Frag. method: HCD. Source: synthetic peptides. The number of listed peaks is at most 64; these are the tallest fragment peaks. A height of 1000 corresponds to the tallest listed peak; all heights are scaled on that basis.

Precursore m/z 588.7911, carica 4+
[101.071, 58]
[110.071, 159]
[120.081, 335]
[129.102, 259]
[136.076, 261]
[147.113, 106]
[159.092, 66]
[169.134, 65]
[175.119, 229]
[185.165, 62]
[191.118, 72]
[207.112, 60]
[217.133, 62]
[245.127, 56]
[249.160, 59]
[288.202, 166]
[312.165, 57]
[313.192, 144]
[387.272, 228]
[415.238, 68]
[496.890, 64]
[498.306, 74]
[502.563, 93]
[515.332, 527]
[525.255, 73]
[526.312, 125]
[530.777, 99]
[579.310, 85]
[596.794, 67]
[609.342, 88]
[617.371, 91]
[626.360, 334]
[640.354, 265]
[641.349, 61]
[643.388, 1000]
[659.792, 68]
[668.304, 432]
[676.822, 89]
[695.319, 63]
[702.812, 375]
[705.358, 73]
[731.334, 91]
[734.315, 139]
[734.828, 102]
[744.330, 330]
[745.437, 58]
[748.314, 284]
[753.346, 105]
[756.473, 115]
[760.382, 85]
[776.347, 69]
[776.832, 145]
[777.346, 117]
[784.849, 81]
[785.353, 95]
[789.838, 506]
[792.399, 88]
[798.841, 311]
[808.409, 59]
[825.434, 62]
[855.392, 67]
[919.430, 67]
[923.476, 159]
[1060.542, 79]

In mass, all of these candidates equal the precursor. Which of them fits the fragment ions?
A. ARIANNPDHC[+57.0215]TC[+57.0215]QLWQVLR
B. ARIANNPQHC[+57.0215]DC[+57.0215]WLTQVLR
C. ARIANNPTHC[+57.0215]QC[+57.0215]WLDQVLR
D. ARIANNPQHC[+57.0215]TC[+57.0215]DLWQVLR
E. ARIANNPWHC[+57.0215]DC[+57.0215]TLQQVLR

E = ARIANNPWHC[+57.0215]DC[+57.0215]TLQQVLR. Matched b and y ions: 7 for A, 7 for B, 7 for C, 7 for D and 16 for E.

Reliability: very strong
Fragment annotation: 101.071 is immonium Q, 110.071 is immonium H, 159.092 is immonium W, 175.119 is y1, 288.202 is y2, 312.165 is b6-NH3^2, 387.272 is y3, 498.306 is y4-NH3, 515.332 is y4, 526.312 is b5, 530.777 is b9^2, 626.360 is y5-NH3, 640.354 is b6, 643.388 is y5, 659.792 is b11-NH3^2, 668.304 is b11^2, 748.314 is b12^2, 756.473 is y6, 789.838 is b13-H2O^2, 798.841 is b13^2, 855.392 is b14^2, 919.430 is b15^2, 923.476 is b8, 1060.542 is b9